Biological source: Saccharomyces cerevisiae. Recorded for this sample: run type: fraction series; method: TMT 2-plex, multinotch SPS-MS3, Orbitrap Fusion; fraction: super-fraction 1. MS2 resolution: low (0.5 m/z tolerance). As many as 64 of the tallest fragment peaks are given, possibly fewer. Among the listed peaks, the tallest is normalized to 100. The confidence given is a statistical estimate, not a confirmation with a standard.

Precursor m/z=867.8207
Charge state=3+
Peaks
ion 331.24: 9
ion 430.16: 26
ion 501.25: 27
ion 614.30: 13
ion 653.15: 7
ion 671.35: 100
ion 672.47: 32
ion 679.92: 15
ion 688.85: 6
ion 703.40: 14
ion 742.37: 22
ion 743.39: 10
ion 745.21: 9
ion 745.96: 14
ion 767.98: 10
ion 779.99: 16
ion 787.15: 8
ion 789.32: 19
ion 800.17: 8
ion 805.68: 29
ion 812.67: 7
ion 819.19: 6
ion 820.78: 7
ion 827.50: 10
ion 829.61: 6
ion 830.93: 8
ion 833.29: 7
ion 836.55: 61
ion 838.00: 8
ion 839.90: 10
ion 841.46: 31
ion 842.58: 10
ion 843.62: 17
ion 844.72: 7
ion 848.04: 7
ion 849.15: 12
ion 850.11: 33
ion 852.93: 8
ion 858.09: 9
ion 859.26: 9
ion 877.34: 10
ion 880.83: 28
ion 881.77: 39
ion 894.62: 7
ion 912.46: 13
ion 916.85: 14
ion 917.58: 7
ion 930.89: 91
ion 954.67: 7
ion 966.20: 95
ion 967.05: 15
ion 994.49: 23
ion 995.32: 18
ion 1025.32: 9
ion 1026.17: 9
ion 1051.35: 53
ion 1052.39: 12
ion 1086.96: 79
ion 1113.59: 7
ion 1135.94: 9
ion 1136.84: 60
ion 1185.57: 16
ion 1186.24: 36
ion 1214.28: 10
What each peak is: no ion series assigned
Putative peptide: unidentified
Precursor neutral mass: 2600.440 Da